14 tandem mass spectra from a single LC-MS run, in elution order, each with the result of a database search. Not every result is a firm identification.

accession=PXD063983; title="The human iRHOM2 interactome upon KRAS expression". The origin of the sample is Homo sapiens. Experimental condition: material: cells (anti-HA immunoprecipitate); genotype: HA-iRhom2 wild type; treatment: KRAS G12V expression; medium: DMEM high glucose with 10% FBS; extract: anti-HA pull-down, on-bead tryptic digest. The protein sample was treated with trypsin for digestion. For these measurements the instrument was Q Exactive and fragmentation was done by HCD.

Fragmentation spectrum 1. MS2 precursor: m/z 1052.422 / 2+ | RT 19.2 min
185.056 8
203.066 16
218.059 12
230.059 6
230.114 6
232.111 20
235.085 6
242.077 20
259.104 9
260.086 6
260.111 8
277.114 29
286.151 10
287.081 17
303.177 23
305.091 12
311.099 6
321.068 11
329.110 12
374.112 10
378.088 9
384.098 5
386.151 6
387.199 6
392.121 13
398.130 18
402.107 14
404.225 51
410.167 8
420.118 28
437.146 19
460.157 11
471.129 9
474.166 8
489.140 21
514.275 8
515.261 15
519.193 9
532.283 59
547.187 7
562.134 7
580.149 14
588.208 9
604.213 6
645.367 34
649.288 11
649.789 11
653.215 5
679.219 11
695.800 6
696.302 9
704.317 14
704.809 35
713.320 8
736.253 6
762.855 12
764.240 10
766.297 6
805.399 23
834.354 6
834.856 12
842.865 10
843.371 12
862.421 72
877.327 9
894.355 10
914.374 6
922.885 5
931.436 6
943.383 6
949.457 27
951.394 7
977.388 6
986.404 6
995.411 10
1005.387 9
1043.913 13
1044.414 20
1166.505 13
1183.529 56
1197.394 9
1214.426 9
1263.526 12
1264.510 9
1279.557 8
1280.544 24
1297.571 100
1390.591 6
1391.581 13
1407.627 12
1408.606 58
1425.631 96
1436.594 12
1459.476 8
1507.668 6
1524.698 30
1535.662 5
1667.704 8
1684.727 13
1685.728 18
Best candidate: DSGC(cam)C(cam)VQND(-h2o)HSGC(cam)IQTQR
ID confidence: good
Cleavages seen: 14 of 17; Measured neutral mass: 2102.829 Da
Marked peaks:
185.056  b(2)-H2O
203.066  b(2)
218.059  GC(cam) internal
230.114  QT internal
235.085  D(-h2o)H internal
242.077  b(3)-H2O
260.086  b(3)
286.151  y(2)-NH3
287.081  SGC(cam)-H2O internal
303.177  y(2)
305.091  SGC(cam) internal
321.068  C(cam)C(cam) internal
378.088  GC(cam)C(cam) internal
387.199  y(3)-NH3
392.121  a(4)
402.107  b(4)-H2O
404.225  y(3)
420.118  b(4)
514.275  y(4)-H2O
515.261  y(4)-NH3
532.283  y(4)
562.134  b(5)-H2O
580.149  b(5)
645.367  y(5)
649.288  y(11)++
649.789  y(11)++ iso1
679.219  b(6)
704.317  y(12)-H2O++
704.809  y(12)-NH3++
713.320  y(12)++
762.855  y(13)++
805.399  y(6)
834.354  y(14)-NH3++
842.865  y(14)++
843.371  y(14)++ iso1
862.421  y(7)
914.374  y(15)-NH3++
922.885  y(15)++
931.436  y(8)-H2O
949.457  y(8)
951.394  y(16)++
986.404  y(17)-NH3++
1043.913  p-NH3++
1044.414  p-NH3++ iso1
1166.505  y(10)-NH3
1183.529  y(10)
1279.557  y(11)-H2O
1280.544  y(11)-NH3
1297.571  y(11)
1407.627  y(12)-H2O
1408.606  y(12)-NH3
1425.631  y(12)
1459.476  b(13)
1507.668  y(13)-NH3
1524.698  y(13)
1667.704  y(14)-NH3
1684.727  y(14)
1685.728  y(14) iso1

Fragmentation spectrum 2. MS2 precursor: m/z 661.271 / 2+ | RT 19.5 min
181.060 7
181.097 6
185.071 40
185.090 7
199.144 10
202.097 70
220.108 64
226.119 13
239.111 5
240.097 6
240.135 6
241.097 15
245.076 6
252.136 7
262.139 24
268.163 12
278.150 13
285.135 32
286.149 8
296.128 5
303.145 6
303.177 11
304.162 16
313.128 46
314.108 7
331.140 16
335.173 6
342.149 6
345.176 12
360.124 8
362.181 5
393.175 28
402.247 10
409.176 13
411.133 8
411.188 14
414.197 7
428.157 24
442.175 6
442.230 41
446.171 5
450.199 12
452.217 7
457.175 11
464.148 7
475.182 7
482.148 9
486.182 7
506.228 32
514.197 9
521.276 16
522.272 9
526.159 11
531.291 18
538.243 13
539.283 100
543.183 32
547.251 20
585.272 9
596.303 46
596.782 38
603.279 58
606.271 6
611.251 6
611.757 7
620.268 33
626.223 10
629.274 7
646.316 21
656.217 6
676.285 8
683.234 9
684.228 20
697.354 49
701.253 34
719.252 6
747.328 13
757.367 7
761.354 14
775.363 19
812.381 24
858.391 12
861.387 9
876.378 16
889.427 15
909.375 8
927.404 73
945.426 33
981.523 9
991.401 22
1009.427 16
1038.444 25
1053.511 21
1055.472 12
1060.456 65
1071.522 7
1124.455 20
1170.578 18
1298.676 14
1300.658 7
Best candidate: W(ox)QDDTGPPM(ox)DK
ID confidence: fair
Measured neutral mass: 1320.527 Da
Marked peaks:
262.139  y(2)
303.145  a(2)
313.128  b(2)-H2O
314.108  b(2)-NH3
331.140  b(2)
345.176  y(3)-CH4SO
409.176  y(3)
428.157  b(3)-H2O
442.230  y(4)-CH4SO
446.171  b(3)
506.228  y(4)
539.283  y(5)-CH4SO
543.183  b(4)-H2O
585.272  y(5)-H2O
596.303  y(6)-CH4SO
603.279  y(5)
629.274  p-CH4SO++
697.354  y(7)-CH4SO
701.253  b(6)-H2O
719.252  b(6)
761.354  y(7)
812.381  y(8)-CH4SO
876.378  y(8)
927.404  y(9)-CH4SO
991.401  y(9)
1055.472  y(10)-CH4SO

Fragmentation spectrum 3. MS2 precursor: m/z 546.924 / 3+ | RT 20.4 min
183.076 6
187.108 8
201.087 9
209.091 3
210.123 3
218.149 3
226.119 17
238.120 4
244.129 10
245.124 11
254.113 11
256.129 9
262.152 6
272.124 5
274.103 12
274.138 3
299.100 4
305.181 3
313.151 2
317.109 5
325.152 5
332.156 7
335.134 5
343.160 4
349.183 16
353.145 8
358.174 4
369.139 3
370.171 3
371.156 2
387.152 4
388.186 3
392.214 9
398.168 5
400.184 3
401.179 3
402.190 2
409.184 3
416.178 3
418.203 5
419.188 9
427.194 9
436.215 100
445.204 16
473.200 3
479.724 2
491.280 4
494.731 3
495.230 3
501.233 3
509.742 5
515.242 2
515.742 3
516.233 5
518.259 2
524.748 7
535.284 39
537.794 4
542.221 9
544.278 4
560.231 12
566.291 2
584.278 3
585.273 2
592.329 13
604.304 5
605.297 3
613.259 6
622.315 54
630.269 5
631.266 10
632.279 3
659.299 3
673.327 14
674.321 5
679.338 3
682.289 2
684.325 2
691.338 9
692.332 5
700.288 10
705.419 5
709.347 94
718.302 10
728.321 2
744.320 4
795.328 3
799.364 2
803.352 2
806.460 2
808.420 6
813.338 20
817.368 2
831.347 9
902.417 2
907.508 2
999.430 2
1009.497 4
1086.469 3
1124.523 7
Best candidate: ASADK(carb)NGGSVSSVSSSR
ID confidence: fair
Next best: (carb)-ASADKNGGSVSSVSSSR [speculative]
Measured neutral mass: 1637.750 Da
Marked peaks, taking the likeliest candidate:
187.108  SV internal
226.119  GSV-H2O internal
244.129  GSV internal
245.124  y(2)-NH3
256.129  SVS-H2O internal
262.152  y(2)
274.103  SAD internal
274.138  SVS internal
332.156  y(3)-NH3
349.183  y(3)
358.174  ADK(carb) internal
401.179  DK(carb)N internal
416.178  b(9)++
418.203  y(4)-H2O
419.188  y(4)-NH3
436.215  y(4)
445.204  SADK(carb) internal
516.233  b(5)
518.259  y(5)-NH3
535.284  y(5)
604.304  y(6)-H2O
605.297  y(6)-NH3
613.259  b(6)-NH3
622.315  y(6)
691.338  y(7)-H2O
692.332  y(7)-NH3
709.347  y(7)
744.320  b(8)
808.420  y(8)
813.338  b(9)-H2O
831.347  b(9)
999.430  b(11)-H2O
1009.497  y(11)
1086.469  b(12)-H2O

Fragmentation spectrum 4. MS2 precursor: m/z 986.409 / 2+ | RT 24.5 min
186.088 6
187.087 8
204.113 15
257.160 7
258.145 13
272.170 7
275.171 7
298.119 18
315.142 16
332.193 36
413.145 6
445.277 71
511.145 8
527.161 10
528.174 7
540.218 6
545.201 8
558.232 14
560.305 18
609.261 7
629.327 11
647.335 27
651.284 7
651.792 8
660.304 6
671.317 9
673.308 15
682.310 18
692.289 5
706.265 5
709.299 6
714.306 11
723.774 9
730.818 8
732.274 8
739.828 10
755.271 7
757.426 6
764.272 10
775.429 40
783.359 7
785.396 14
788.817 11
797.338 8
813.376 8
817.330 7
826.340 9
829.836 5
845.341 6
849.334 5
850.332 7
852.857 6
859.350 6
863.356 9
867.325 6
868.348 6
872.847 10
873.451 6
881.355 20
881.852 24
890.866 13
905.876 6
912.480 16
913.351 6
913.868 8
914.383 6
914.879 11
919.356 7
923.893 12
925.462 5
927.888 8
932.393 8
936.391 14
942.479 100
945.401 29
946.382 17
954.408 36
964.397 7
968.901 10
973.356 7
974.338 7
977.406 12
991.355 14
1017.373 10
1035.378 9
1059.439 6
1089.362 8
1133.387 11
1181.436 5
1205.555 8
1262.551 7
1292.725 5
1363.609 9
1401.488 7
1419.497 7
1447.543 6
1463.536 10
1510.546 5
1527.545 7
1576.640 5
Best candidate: WQDDTGPPM(ox)DKSDLGQK plus a calcium ion in place of two protons (+37.947 Da), site not determined
ID confidence: fair
Next best: WQDDTGP(ox)PMDKSDLGQK, carrying a calcium ion in place of two protons (+37.947 Da) at an undetermined site [speculative]; WQDDTGPP(ox)MDKSDLGQK with a calcium ion in place of two protons (+37.947 Da); the site is not settled [speculative]
Measured neutral mass: 1970.803 Da
Marked peaks, taking the likeliest candidate:
257.160  y(2)-H2O
258.145  y(2)-NH3
275.171  y(2)
298.119  b(2)-NH3
315.142  b(2)
332.193  y(3)
413.145  b(3)-NH3
445.277  y(4)
528.174  b(4)-NH3
545.201  b(4)
560.305  y(5)
629.327  y(6)-H2O
647.335  y(6)
682.310  y(13)-CH4SO++
714.306  y(13)++
755.271  b(13)-H2O++
757.426  y(7)-H2O
764.272  b(13)++
775.429  y(7)
849.334  b(15)++
913.351  b(16)++
954.408  p-CH4SO++
977.406  p-H2O++
1133.387  b(10)-CH4SO
1363.609  y(13)-CH4SO
1463.536  b(13)-CH4SO
1527.545  b(13)

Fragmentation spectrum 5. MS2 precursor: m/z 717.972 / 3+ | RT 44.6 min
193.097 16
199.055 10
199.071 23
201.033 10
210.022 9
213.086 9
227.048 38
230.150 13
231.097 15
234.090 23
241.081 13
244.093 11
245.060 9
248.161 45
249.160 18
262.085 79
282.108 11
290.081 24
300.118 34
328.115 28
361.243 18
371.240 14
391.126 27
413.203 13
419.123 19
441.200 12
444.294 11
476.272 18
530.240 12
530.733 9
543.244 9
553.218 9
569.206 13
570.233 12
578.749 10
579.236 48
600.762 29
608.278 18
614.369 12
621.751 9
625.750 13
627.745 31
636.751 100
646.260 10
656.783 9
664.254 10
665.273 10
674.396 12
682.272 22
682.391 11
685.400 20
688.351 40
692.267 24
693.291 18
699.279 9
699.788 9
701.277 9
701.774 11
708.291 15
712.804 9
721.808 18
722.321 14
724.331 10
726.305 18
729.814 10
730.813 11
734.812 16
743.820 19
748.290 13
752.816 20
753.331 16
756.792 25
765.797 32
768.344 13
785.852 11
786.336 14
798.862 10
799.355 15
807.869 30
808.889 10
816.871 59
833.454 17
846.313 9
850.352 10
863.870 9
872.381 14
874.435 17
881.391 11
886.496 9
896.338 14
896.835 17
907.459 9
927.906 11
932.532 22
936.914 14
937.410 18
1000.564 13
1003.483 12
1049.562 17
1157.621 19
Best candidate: TC(cam)EEPASSGAHIWPDDITK with a calcium ion in place of two protons (+37.947 Da) (unlocalised)
ID confidence: tentative
Measured neutral mass: 2150.894 Da
Marked peaks:
230.150  y(2)-H2O
234.090  a(2)
248.161  y(2)
262.085  b(2)
361.243  y(3)
391.126  b(3)
419.123  C(cam)EE internal
476.272  y(4)
608.278  y(10)-H2O++
708.291  y(6)-H2O
726.305  y(6)
753.331  b(14)-H2O++
768.344  y(14)++
807.869  y(15)-H2O++
816.871  y(15)++
872.381  y(16)-H2O++
881.391  y(16)++
896.338  b(16)++
896.835  b(16)++ iso1
936.914  y(17)-H2O++
937.410  y(17)-H2O++ iso1

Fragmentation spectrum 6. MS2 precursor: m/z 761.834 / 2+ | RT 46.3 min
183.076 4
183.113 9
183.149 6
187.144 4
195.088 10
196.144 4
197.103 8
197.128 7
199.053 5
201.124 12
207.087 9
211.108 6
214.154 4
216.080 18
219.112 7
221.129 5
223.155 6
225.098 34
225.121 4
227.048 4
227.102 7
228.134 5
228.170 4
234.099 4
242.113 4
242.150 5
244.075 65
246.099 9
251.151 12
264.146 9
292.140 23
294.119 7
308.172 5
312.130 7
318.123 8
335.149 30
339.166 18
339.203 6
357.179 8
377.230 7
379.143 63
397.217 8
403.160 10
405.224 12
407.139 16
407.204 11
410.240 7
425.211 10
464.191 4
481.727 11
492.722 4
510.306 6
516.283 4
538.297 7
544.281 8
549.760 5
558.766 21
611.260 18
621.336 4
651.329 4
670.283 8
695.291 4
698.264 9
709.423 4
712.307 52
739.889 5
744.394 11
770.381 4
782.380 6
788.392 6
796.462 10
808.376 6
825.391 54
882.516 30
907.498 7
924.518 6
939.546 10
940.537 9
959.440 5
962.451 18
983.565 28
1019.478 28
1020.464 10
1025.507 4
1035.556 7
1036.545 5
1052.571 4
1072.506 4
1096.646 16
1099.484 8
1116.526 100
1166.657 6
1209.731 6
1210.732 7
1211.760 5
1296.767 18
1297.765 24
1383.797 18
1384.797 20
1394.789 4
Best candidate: (+26)-C(cam)GYPGHLTFEC(cam)R
ID confidence: good
Cleavages seen: 9 of 11; Measured neutral mass: 1521.653 Da
Marked peaks:
195.088  GH internal
216.080  a(2)
223.155  HL-CO internal
244.075  b(2)
251.151  HL internal
292.140  PGH internal
308.172  GHL internal
318.123  y(2)-NH3
335.149  y(2)
379.143  a(3)
405.224  PGHL internal
407.139  b(3)
464.191  y(3)
481.727  y(7)++
549.760  y(9)-H2O++
558.766  y(9)++
611.260  y(4)
698.264  b(6)
712.307  y(5)
825.391  y(6)
962.451  y(7)
1019.478  y(8)
1116.526  y(9)

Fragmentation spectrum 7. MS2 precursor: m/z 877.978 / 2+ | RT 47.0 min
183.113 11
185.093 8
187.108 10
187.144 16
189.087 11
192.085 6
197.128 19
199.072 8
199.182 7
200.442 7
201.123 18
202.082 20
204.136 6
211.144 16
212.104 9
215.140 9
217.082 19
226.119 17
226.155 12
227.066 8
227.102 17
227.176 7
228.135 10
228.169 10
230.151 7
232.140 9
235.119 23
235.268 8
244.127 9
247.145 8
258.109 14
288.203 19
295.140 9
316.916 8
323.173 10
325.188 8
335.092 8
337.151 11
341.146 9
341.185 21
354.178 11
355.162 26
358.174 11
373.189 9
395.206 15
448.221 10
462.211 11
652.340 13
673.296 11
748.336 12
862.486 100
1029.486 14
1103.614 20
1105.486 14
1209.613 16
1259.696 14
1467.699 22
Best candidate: PVSPDGVQIPLKEYGR
ID confidence: good
Cleavages seen: 7 of 15; Measured neutral mass: 1753.941 Da; Termini: one end was not made by the enzyme
Marked peaks:
197.128  b(2)
232.140  y(2)
395.206  y(3)
652.340  b(7)
862.486  y(7)
1103.614  b(11)
1259.696  y(11)

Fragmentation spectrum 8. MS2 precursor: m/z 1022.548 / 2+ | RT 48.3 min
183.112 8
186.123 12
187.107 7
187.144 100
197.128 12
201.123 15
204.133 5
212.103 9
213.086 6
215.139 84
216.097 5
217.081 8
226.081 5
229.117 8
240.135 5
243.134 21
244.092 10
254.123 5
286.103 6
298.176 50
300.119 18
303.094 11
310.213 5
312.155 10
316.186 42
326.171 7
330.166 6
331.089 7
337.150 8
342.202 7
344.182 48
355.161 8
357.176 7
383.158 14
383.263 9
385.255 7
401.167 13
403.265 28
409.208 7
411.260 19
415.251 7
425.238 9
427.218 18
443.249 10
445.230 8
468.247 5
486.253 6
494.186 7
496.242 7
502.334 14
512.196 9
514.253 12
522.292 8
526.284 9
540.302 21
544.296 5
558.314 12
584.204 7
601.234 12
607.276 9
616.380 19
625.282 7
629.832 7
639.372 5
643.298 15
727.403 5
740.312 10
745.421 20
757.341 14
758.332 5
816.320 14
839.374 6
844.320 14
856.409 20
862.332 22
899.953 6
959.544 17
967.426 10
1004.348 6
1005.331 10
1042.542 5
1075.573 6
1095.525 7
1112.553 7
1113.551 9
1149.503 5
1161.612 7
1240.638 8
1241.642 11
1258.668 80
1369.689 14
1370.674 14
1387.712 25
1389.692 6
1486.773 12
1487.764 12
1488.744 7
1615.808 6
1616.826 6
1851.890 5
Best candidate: TITLEVEPSDTIENVKAK(cam)
ID confidence: fair
Measured neutral mass: 2043.081 Da
Marked peaks:
186.123  y(1)-H2O
187.107  y(1)-NH3
187.144  a(2)
197.128  b(2)-H2O
201.123  EV-CO internal
204.133  y(1)
215.139  b(2)
216.097  EN-CO internal
217.081  DT internal
226.081  EN-H2O internal
229.117  EV internal
243.134  LE internal
244.092  EN internal
298.176  b(3)-H2O
300.119  PSD internal
312.155  DTI-H2O internal
316.186  b(3)
326.171  VEP internal
330.166  DTI internal
342.202  LEV internal
344.182  TLE internal
357.176  IEN internal
385.255  y(3)-H2O
401.167  PSDT internal
403.265  y(3)
411.260  b(4)-H2O
443.249  TLEV internal
502.334  y(4)
514.253  PSDTI internal
540.302  b(5)-H2O
558.314  b(5)
616.380  y(5)
629.832  y(11)++
639.372  b(6)-H2O
727.403  y(6)-H2O
745.421  y(6)
959.544  y(8)
1161.612  y(10)
1240.638  y(11)-H2O
1241.642  y(11)-NH3
1258.668  y(11)
1369.689  y(12)-H2O
1370.674  y(12)-NH3
1387.712  y(12)
1486.773  y(13)
1487.764  y(13) iso1
1615.808  y(14)

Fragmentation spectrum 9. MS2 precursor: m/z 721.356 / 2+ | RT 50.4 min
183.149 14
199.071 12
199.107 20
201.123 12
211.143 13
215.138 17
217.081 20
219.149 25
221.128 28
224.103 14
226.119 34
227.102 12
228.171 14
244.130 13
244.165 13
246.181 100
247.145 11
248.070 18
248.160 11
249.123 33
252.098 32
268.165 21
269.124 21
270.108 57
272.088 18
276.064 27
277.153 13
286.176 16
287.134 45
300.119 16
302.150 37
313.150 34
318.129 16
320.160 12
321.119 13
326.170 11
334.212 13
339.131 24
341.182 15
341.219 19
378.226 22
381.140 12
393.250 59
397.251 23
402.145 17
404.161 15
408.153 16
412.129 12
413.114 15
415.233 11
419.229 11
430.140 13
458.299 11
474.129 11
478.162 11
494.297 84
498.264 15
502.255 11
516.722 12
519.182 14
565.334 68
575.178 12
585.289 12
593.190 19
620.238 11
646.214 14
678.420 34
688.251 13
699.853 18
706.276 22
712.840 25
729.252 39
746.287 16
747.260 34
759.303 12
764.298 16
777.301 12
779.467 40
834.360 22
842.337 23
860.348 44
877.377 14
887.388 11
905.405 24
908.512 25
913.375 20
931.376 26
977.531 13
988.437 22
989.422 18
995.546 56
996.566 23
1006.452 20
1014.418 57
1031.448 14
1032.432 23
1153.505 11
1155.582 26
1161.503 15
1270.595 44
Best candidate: (carb)-KDC(cam)SETLATFVK
ID confidence: good
Cleavages seen: 10 of 11; Measured neutral mass: 1440.697 Da
Marked peaks:
199.071  SE-H2O internal
215.138  TL internal
217.081  SE internal
219.149  FV-CO internal
221.128  TF-CO internal
228.171  y(2)-H2O
246.181  y(2)
247.145  FV internal
248.070  C(cam)S internal
249.123  TF internal
268.165  TLA-H2O internal
269.124  b(2)-H2O
270.108  b(2)-NH3
276.064  DC(cam) internal
286.176  TLA internal
287.134  b(2)
300.119  SET-H2O internal
302.150  ATF-H2O internal
318.129  SET internal
320.160  ATF internal
393.250  y(3)
419.229  ATFV internal
430.140  b(3)-NH3
478.162  C(cam)SET internal
494.297  y(4)
516.722  b(9)-NH3++
565.334  y(5)
646.214  b(5)-NH3
678.420  y(6)
712.840  p-NH3++
746.287  b(6)-H2O
747.260  b(6)-NH3
764.298  b(6)
779.467  y(7)
860.348  b(7)-NH3
877.377  b(7)
908.512  y(8)
931.376  b(8)-NH3
977.531  y(9)-H2O
995.546  y(9)
1031.448  b(9)-H2O
1032.432  b(9)-NH3
1155.582  y(10)
1270.595  y(11)

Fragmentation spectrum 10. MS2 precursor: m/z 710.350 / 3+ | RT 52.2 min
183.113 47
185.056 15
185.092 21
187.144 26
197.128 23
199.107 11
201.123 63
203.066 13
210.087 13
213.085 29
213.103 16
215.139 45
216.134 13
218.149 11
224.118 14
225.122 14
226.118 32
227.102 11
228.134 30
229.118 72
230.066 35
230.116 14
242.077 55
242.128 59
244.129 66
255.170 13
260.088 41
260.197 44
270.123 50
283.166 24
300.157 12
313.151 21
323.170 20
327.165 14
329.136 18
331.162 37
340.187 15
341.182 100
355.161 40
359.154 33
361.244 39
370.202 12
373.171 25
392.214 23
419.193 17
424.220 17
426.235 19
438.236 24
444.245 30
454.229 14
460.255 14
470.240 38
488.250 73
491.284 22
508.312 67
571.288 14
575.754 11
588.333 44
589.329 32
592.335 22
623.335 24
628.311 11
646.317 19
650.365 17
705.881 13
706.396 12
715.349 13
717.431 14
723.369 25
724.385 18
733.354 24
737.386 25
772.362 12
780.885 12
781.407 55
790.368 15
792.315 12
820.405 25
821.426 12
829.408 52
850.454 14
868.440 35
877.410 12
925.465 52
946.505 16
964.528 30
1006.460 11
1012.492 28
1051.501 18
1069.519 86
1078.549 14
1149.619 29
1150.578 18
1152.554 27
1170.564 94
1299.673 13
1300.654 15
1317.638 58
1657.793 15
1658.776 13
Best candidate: unknown
Measured neutral mass: 2128.028 Da

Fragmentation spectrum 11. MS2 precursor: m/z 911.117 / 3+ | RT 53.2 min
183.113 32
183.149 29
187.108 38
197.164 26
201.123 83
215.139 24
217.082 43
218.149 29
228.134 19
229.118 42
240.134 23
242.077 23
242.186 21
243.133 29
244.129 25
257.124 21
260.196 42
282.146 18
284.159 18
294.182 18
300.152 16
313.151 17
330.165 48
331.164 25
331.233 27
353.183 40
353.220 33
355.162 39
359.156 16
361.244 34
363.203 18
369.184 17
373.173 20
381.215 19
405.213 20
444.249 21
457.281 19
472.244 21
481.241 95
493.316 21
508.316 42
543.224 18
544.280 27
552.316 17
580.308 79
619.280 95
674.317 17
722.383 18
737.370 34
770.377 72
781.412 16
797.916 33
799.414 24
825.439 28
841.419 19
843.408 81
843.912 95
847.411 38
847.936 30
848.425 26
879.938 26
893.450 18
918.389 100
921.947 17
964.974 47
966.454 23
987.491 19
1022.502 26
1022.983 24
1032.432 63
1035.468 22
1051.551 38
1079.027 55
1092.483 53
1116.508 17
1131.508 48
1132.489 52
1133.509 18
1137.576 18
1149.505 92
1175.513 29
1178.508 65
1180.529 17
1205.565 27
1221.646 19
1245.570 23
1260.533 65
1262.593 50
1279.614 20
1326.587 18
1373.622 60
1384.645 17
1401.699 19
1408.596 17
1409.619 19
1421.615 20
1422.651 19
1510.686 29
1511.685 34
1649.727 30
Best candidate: KIEISTIASN(deam)YHLEVNPSDAGNSDR
ID confidence: tentative
Next best: KIEISTIASNYHLEVNPSDAGNSDR as its M+1 isotope [speculative]
Measured neutral mass: 2730.329 Da
Marked peaks, taking the likeliest candidate:
242.186  b(2)
353.220  b(3)-H2O
619.280  y(6)
918.389  y(9)
1032.432  y(10)
1131.508  y(11)
1221.646  b(11)
1245.570  y(23)++
1260.533  y(12)
1373.622  y(13)
1510.686  y(14)
1511.685  y(14) iso1

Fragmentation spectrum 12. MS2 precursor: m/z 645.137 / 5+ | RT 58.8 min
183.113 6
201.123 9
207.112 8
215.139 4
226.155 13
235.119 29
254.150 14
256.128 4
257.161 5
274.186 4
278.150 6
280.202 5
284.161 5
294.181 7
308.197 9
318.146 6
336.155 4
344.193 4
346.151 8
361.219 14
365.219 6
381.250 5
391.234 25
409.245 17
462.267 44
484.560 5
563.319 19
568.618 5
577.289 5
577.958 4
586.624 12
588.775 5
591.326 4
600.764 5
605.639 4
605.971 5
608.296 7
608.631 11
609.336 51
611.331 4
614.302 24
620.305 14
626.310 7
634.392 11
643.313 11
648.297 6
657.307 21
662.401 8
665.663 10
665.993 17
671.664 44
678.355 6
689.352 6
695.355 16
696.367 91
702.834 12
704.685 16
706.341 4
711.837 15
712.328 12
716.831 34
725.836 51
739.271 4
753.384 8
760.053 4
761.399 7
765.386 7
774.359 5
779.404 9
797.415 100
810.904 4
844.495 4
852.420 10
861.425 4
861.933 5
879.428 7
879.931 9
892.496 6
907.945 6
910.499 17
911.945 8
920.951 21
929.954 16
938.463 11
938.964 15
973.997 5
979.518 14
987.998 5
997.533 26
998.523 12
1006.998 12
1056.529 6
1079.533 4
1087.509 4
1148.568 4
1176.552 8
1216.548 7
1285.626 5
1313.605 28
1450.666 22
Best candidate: HPEEMDRPHAPHPPLTP(ox)GVLSLTSFTSVR
ID confidence: speculative
Next best: HPEEMDRPHAP(ox)HPPLTPGVLSLTSFTSVR [speculative]; HPEEMDRPHAPHP(ox)PLTPGVLSLTSFTSVR [speculative]
Measured neutral mass: 3220.649 Da
Marked peaks, taking the likeliest candidate:
235.119  b(2)
257.161  y(2)-NH3
274.186  y(2)
308.197  PPL internal
318.146  TSF-H2O internal
336.155  TSF internal
344.193  y(3)-NH3
346.151  b(3)-H2O
361.219  y(3)
409.245  PPLT internal
462.267  y(4)
591.326  y(5)-H2O
600.764  b(10)++
609.336  y(5)
678.355  y(6)-H2O
696.367  y(6)
739.271  b(6)
779.404  y(7)-H2O
797.415  y(7)
892.496  y(8)-H2O
910.499  y(8)
979.518  y(9)-H2O
997.533  y(9)

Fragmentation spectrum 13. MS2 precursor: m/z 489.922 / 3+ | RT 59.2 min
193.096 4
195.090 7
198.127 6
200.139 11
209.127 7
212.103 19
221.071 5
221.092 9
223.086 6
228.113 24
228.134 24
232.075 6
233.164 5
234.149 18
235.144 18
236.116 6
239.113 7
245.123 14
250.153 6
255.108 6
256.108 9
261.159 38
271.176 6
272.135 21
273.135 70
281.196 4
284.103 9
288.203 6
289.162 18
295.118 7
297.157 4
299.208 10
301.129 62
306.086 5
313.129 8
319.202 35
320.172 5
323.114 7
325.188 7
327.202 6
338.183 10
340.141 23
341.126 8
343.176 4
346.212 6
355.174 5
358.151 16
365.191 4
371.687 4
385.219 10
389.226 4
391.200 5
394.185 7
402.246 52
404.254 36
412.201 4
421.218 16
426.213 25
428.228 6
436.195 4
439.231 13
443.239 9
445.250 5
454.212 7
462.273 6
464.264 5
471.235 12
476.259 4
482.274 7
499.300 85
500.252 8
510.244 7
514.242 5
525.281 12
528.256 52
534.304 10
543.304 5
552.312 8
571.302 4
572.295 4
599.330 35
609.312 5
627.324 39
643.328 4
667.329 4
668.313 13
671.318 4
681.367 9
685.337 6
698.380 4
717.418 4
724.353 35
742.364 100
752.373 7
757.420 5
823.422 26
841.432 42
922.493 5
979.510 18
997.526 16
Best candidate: unidentified
Measured neutral mass: 1466.744 Da

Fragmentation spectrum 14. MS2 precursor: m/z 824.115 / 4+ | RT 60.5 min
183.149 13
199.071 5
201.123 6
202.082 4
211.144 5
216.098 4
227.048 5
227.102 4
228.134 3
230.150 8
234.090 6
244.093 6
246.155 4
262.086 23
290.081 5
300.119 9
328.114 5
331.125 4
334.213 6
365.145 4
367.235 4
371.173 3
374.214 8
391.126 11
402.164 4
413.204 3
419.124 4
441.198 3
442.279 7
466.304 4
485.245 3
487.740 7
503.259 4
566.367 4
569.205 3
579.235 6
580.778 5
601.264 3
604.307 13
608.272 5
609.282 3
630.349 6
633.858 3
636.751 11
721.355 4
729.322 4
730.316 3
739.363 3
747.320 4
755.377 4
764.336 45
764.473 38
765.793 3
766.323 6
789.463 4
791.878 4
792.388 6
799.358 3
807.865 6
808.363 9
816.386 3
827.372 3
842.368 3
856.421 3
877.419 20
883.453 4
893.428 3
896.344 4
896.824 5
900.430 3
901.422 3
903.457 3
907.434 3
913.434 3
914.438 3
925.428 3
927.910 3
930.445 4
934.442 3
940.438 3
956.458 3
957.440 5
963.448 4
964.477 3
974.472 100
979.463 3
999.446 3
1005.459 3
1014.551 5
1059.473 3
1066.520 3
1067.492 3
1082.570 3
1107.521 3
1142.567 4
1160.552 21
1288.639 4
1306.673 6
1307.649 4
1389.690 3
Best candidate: TC(cam)EEPASSGAHIWPDDITKWPIC(cam)TEQAR plus a potassium ion in place of a proton (+37.956 Da), site not determined
ID confidence: good
Measured neutral mass: 3292.431 Da
Marked peaks:
183.149  PI-CO internal
211.144  PI internal
216.098  SGA internal
227.102  EP internal
230.150  TK internal
234.090  a(2)
246.155  y(2)
262.086  b(2)
290.081  C(cam)E internal
371.173  PIC(cam) internal
374.214  y(3)
391.126  b(3)
419.124  C(cam)EE internal
485.245  y(4)-H2O
487.740  y(8)++
503.259  y(4)
580.778  y(9)++
601.264  PIC(cam)TE internal
604.307  y(5)
729.322  PIC(cam)TEQ internal
747.320  y(6)-NH3
764.336  y(6)
877.419  y(7)
896.344  b(16)++
925.428  y(24)+++
956.458  y(8)-H2O
957.440  y(8)-NH3
974.472  y(8)
1160.552  y(9)
1288.639  y(10)
1389.690  y(11)